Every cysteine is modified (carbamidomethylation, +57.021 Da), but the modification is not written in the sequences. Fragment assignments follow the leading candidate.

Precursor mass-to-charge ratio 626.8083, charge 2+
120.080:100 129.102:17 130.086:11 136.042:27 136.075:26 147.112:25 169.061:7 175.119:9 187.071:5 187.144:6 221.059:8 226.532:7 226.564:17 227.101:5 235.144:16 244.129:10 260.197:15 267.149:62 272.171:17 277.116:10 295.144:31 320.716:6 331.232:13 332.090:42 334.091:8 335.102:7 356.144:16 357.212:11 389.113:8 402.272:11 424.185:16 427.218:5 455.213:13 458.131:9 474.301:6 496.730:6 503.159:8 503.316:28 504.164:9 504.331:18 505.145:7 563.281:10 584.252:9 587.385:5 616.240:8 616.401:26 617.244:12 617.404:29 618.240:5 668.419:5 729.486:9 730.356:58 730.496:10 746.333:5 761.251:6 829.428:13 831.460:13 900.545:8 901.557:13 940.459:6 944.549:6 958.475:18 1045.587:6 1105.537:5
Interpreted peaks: 120.080 is immonium F | 267.149 is a2 | 730.356 is y6 | 295.144 is b2 | 147.112 is y1 | 958.475 is y8 | 129.102 is y1-H2O | 424.185 is b3 | 356.144 is internal PEE | 455.213 is internal EVPE | 829.428 is y7 | 357.212 is y3-H2O | 130.086 is y1-NH3 | 584.252 is internal PEEVE | 940.459 is y8-H2O | 1105.537 is y9
Proposed sequence: FFEVPEEVEK
Estimated confidence: 0.99
Competing matches: nothing close
Modified residues: none
Molecular formula: C59H85N11O19
Calculated monoisotopic mass: 1251.6023 Da
Error: -0.2 ppm
Bond coverage: 5 of 9
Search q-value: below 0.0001
Protein: Endoribonuclease YbeY (ybeY, H9UCG0)
Taxon: Fervidobacterium pennivorans
Neutral mass: 1251.602 Da
Residues the ladder does not order: P5-E9
Likely co-fragmented peptide: KRAQAIYTIDELSVLR, charge 3, m/z 626.03; its peaks: 175.119 is y1 | 474.301 is y4 | 587.385 is y5 | 668.419 is b6 | 831.460 is y7 | 1045.587 is y9

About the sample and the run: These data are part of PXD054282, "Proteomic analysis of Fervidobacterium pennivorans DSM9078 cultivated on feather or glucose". Sample: Fervidobacterium pennivorans DSM 9078. The protease used was trypsin. Tandem mass spectra were obtained on Orbitrap Exploris 480.